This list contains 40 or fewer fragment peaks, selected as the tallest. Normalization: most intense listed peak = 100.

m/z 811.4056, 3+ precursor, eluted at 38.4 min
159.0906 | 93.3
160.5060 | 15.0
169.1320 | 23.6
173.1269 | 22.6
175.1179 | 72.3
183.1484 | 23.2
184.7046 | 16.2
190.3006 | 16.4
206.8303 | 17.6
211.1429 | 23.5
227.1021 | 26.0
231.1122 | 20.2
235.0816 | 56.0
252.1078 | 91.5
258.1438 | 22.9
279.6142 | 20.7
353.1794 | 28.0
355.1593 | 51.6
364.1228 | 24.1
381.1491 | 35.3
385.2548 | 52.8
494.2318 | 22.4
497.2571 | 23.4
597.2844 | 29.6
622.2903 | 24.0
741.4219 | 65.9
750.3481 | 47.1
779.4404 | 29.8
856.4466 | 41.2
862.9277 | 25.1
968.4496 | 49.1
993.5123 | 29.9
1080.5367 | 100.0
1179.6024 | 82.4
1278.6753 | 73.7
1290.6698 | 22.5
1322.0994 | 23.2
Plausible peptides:
* NHELQQFAWVVSHDLNEPIR (0.99)
Modified residues: none | Formula: C109H162N32O32 | Precursor neutral mass: 2431.195 Da
Marked peaks:
159.0906,imm(W)
175.1179,y(1)
183.1484,internal PI-CO
211.1429,internal PI
227.1021,internal EP
235.0816,b(2)-NH3
252.1078,b(2)
364.1228,b(3)-NH3
381.1491,b(3)
385.2548,y(3)
494.2318,b(4)
497.2571,y(8)++
622.2903,b(5)
741.4219,y(6)
750.3481,b(6)
856.4466,y(7)
968.4496,b(8)
993.5123,y(8)
1080.5367,y(9)
1179.6024,y(10)
1278.6753,y(11)

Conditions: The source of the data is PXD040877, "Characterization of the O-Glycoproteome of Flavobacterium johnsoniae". Sampled organism(s): Flavobacterium johnsoniae UW101. Conditions of this sample: strain: UW101; material: soluble fraction; extract: SDS-PAGE gel bands, trypsin digest. Digestion protease: trypsin. The mass spectrometer was Orbitrap Fusion Lumos.